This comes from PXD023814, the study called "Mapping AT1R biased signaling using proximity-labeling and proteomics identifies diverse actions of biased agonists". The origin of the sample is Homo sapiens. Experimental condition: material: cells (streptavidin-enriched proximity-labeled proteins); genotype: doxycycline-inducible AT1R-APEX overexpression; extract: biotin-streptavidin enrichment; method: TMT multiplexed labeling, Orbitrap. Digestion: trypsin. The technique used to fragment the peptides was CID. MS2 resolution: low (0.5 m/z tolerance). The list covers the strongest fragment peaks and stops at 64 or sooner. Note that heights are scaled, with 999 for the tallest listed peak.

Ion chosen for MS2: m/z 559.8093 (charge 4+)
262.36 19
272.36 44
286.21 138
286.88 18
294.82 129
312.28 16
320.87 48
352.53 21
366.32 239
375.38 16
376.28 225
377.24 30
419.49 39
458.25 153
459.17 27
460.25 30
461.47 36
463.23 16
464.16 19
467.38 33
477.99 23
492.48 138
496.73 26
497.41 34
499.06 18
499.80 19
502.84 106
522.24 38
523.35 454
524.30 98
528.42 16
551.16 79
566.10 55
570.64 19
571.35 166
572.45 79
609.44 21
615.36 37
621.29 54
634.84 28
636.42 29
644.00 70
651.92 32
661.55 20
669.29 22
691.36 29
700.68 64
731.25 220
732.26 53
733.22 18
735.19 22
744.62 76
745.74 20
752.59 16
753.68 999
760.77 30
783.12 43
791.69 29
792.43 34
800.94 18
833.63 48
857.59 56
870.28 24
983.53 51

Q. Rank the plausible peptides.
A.
1) [TMT6plex]-NNLC[Carbamidomethyl]PSGSNIISNLFK[TMT6plex] - almost certain, 99%

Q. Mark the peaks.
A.
b3++: 286.21
b4++: 366.32
y1: 376.28
y1 isotope: 377.24
b2: 458.25
b2 isotope: 459.17
y2: 523.35
y2 isotope: 524.30
b3: 571.35
b3 isotope: 572.45
y3: 636.42
y10++: 661.55
b4: 731.25
b4 isotope: 732.26
y12++: 753.68
y13++: 833.63
b14++: 857.59

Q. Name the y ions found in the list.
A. y1, y2, y3, y10, y12 and y13.

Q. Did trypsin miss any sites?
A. None present.

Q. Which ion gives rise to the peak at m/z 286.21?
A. Assignment for m/z 286.21: b3++, i.e. the first 3 residues (NNL), charge 2+.

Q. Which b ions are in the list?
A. b2, b3, b4 and b14.